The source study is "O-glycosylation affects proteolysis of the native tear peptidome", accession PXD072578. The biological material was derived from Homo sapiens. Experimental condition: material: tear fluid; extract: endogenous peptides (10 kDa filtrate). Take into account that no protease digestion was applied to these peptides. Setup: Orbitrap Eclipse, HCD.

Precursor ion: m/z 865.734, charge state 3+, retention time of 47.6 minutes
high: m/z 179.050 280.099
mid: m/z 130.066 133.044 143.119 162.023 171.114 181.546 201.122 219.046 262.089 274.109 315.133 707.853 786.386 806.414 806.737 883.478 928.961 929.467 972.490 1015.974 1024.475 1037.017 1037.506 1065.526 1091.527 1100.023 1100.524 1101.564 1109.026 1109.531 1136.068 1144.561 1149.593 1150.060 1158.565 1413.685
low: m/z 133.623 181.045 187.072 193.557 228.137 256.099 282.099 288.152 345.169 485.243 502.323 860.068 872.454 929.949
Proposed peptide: AVGEQELRKC[Carbamidomethyl]NQWSGLSEGSVTC[Carbamidomethyl]
Match confidence: very high, 99%
Modified residues: carbamidomethylation on C10 and carbamidomethylation on C23
Calculated mass: 2594.1853 Da
Intensity explained: 69%
Bonds covered: 12 of 22
Protein: Lactotransferrin (LTF, P02788)
Position in protein: 368-390
Organism: Homo sapiens
Precursor neutral mass: 2594.180 Da
Order not shown by the fragments: A1-V2, E4-Q5, E6-R8, K9-Q12, W13-L16
Peak labels: {"y1 +C[Carbamidomethyl]": 179.050, "y2 +T": 280.099, "b2 +AV": 171.114, "b3 +G": 228.137, "b5 +EQ": 485.243, "b8 +ELR": 883.478, "b12": 1413.685, "b16^2": 928.961, "b17^2 +S": 972.490, "b18^2 +E": 1037.017, "b19^2 +G": 1065.526, "b20^2 +S": 1109.026, "b21^2 +V": 1158.565, "y2-H2O": 262.089, "b20-H2O^2": 1100.023, "b20-NH3^2": 1100.524, "b21-NH3^2": 1150.060, "a2": 143.119, "parent-NH3^3": 860.068, "int. GE": 187.072, "int. GEQ": 315.133, "immonium C(cam)": 133.044, "b16^2 isotope": 929.467, "b20^2 isotope": 1109.531}